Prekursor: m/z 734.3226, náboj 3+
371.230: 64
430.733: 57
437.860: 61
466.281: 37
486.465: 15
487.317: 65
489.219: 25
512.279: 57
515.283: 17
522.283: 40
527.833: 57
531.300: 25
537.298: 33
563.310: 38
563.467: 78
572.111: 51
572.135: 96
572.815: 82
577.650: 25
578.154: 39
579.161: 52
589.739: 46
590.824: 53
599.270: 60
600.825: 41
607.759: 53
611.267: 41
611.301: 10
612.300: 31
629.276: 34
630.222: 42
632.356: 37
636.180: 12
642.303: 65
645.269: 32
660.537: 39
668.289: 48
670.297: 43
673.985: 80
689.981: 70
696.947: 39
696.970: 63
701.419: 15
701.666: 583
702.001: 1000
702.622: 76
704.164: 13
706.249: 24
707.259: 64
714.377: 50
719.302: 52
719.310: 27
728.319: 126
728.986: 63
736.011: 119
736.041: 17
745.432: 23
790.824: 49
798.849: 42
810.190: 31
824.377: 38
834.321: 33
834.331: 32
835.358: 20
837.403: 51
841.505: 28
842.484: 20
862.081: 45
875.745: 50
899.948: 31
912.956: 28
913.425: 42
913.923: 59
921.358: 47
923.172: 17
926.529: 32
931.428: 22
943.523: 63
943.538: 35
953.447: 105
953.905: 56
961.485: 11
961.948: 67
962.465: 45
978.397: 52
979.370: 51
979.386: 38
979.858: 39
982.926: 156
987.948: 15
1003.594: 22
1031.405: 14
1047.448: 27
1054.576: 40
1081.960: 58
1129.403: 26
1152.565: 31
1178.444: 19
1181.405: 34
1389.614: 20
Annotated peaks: 719.302: y6, 834.331: y7, 921.358: y8, 978.397: y9, 1178.444: y11, 589.739: y11++, 913.425: y17++, 961.948: y18++, 673.985: y19+++, 629.276: b5, 1152.565: b10, 612.300: b11++, 979.386: b18++, 1031.405: y10-H2O, 953.447: y18-NH3++, 531.300: b5-H3PO4, 611.267: b5-H2O, 1054.576: b10-H3PO4, 563.310: b11-H3PO4++, 701.666: parent-H3PO4+++, 728.319: parent-H2O+++, 632.356: internal-PPPRPS, 702.001: parent-H3PO4+++ isotope, 913.923: y17++ isotope
Peptide: T[Phospho]PPPRPSPLEAGSDGC[Carbamidomethyl]EEPK
Reliability: 99%
Modifications: phosphorylation on T1 and carbamidomethylation on C16 | Calculated monoisotopic mass: 2199.9508 Da | Cleavages seen: 11 of 19 | Organism: Homo sapiens

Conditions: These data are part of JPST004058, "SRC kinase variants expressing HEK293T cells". Biological source: Homo sapiens. Sample details: strain: HEK293T; material: cell lysate; extract: TiO2 phosphopeptide enrichment. Cleaved with trypsin.